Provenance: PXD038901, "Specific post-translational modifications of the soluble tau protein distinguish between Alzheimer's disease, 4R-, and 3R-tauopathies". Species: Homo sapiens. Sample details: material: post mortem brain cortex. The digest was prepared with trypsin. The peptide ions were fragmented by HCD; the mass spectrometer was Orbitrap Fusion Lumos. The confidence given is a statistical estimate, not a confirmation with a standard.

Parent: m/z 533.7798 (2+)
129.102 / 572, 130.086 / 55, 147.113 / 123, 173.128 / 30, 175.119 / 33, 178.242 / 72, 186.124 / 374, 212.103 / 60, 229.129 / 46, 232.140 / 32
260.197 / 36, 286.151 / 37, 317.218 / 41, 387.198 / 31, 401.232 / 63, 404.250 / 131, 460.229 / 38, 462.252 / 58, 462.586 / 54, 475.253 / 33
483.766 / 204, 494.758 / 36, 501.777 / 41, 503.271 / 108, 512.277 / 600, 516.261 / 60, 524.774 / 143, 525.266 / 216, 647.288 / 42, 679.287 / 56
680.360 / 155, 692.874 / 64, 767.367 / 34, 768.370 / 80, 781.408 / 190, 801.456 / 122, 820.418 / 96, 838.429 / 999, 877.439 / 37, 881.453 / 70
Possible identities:
- [Carbamyl]-GKGTFESGLK (prob. 0.85)
Modifications: carbamylation on the N-terminus
Formula: C46H75N13O16
Monoisotopic mass: 1065.5455 Da
Precursor error: -0.4 ppm
Matched intensity: 68%
Bond coverage: 8 of 9
Source protein: Succinate--CoA ligase [ADP-forming] subunit beta, mitochondrial (SUCLA2, Q9P2R7)
Taxon: Homo sapiens
Observed mass: 1065.545 Da
Order taken from the database: F5-E6
Interpreted peaks:
838.429  y8
129.102  y1-H2O
186.124  int(KG)
525.266  precursor-NH3 2+
483.766  y9 2+
781.408  y7
680.360  y6
524.774  precursor-H2O 2+
404.250  y4
147.113  y1
820.418  y8-H2O
516.261  b5-H2O
212.103  b2-NH3
130.086  y1-NH3
229.129  b2
317.218  y3
286.151  b3
260.197  y2
475.253  y9-NH3 2+
387.198  b4